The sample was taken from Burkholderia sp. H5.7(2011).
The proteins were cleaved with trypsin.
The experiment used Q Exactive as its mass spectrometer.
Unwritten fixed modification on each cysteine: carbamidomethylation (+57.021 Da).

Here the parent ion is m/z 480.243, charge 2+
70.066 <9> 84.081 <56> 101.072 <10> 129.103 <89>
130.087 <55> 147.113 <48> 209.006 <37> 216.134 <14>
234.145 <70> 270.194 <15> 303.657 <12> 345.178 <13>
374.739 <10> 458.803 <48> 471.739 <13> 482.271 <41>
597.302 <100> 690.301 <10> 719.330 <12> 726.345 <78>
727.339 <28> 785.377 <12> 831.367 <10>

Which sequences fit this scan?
{"RIPDDESK": "secure, 99%"}

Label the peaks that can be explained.
70.07	P immonium
84.08	K-NH3 immonium
129.10	y1-H2O
130.09	y1-NH3
147.11	y1
216.13	y2-H2O
234.15	y2
270.19	b2
345.18	y3-H2O
471.74	precursor-NH3++
482.27	b4
597.30	b5
690.30	y6
726.35	b6
785.38	y7-H2O

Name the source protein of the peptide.
CTP synthase (pyrG, A0AA89CH37, Burkholderia cepacia), residues 219 to 226; number of other genes with the same peptide: 1.

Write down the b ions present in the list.
b2, b4, b5 and b6.